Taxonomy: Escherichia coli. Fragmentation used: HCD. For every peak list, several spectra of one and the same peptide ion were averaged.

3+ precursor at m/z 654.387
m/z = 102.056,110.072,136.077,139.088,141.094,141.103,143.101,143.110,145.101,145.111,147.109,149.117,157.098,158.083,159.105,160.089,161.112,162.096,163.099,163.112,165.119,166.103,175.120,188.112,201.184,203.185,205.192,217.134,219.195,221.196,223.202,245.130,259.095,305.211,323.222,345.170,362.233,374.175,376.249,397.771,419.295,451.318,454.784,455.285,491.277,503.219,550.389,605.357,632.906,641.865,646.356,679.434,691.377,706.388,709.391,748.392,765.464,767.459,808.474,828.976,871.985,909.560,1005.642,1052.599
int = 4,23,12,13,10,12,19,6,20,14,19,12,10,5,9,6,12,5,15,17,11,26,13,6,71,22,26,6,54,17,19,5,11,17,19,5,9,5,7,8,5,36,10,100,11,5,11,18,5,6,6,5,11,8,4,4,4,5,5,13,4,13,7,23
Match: [+304.2054]-GK[+304.2054]DPFEEVK[+304.2054]
Match probability: 99%
Modifications: an iTRAQ 8-plex tag on the N-terminus, an iTRAQ 8-plex tag on K2 and an iTRAQ 8-plex tag on K9; Backbone bonds with an ion: 7 of 8; Order taken from the database: P4-F5
Fragment annotation:
451.32: y1
550.39: y2
679.43: y3
808.47: y4
1052.60: y6
362.23: b1
397.77: b2^2+
909.56: b3
455.29: b3^2+
641.87: b6^2+
706.39: b7^2+
374.18: internal-PFE
503.22: internal-PFEE
102.06: imm E
305.21: tag ion